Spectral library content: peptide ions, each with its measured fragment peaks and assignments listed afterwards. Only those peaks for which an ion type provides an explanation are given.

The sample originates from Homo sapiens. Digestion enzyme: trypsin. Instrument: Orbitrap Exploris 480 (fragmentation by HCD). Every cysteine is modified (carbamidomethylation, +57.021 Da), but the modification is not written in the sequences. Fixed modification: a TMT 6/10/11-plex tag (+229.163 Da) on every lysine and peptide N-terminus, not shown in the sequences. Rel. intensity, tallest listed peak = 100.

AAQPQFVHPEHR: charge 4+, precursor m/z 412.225
- [110.071, 100.0%] [immonium H]
- [120.081, 15.7%] [immonium F]
- [175.118, 32.0%] [y1]
- [198.124, 6.0%] [int. QP-CO]
- [226.118, 26.8%] [int. QP]
- [230.170, 30.8%] [intact tag]
- [235.118, 4.0%] [int. HP]
- [237.134, 5.1%] [int. VH]
- [269.639, 8.3%] [y4²⁺]
- [273.212, 18.9%] [a1]
- [295.152, 5.8%] [y2-NH3]
- [301.207, 66.4%] [b1]
- [312.177, 30.6%] [y2]
- [338.170, 10.0%] [y5²⁺]
- [344.249, 19.6%] [a2]
- [372.244, 68.5%] [b2]
- [373.187, 11.1%] [int. PQF]
- [441.221, 11.0%] [y3]
- [472.307, 7.8%] [a3]
- [483.276, 17.1%] [b3-NH3]
- [500.303, 21.2%] [b3]
- [521.249, 7.4%] [y4-NH3]
- [538.273, 71.7%] [y4]
- [675.334, 17.1%] [y5]
- [774.398, 7.1%] [y6]
- [921.471, 6.4%] [y7]
Est. probability: 99%

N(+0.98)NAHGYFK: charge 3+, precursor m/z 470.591
- [110.071, 100.0%] [immonium H]
- [120.081, 5.0%] [immonium F]
- [136.075, 12.0%] [immonium Y]
- [195.089, 3.2%] [int. HG]
- [230.170, 33.6%] [intact tag]
- [334.172, 12.1%] [b4²⁺]
- [345.197, 14.7%] [b1]
- [362.682, 14.0%] [b5²⁺]
- [376.275, 39.0%] [y1]
- [440.746, 3.1%] [y5²⁺]
- [459.240, 22.2%] [b2]
- [502.282, 25.6%] [a3]
- [523.344, 25.6%] [y2]
- [530.277, 49.9%] [b3]
- [686.405, 11.4%] [y3]
- [743.429, 30.1%] [y4]
Est. probability: 95%